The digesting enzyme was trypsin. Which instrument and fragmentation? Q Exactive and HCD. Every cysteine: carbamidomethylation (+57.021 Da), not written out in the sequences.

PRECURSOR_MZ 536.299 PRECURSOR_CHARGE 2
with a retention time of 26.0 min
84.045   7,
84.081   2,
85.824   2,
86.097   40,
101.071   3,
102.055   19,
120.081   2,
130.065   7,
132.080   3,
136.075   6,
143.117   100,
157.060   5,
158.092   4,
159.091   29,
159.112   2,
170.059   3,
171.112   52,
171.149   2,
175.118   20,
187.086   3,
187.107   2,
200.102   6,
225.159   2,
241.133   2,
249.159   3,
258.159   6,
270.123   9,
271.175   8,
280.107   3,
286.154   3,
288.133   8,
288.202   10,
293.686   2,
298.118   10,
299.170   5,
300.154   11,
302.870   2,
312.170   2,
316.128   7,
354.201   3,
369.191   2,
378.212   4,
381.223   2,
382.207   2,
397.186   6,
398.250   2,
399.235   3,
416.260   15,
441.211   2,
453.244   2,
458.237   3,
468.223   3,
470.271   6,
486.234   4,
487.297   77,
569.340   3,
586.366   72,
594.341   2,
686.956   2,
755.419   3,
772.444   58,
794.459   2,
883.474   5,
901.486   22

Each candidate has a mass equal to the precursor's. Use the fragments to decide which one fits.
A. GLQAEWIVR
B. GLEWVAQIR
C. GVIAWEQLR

It is B, GLEWVAQIR. Matching the b and y ions to the spectrum gives 4 for A, 11 for B and 3 for C.

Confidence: near certain, 99%
Marked peaks:
175.118 → y1
288.202 → y2
416.260 → y3
487.297 → y4
586.366 → y5
293.686 → y5^2
772.444 → y6
901.486 → y7
171.112 → b2
300.154 → b3
486.234 → b4
158.092 → y1-NH3
271.175 → y2-NH3
398.250 → y3-H2O
399.235 → y3-NH3
470.271 → y4-NH3
569.340 → y5-NH3
755.419 → y6-NH3
378.212 → y6-NH3^2
883.474 → y7-H2O
468.223 → b4-H2O
143.117 → a2
458.237 → a4
200.102 → internal-AQ
258.159 → internal-WV-CO
286.154 → internal-WV
288.133 → internal-EW-CO
298.118 → internal-EW-H2O
299.170 → internal-VAQ
316.128 → internal-EW
84.045 → immonium E-H2O
86.097 → immonium L/I
101.071 → immonium Q
102.055 → immonium E
159.091 → immonium W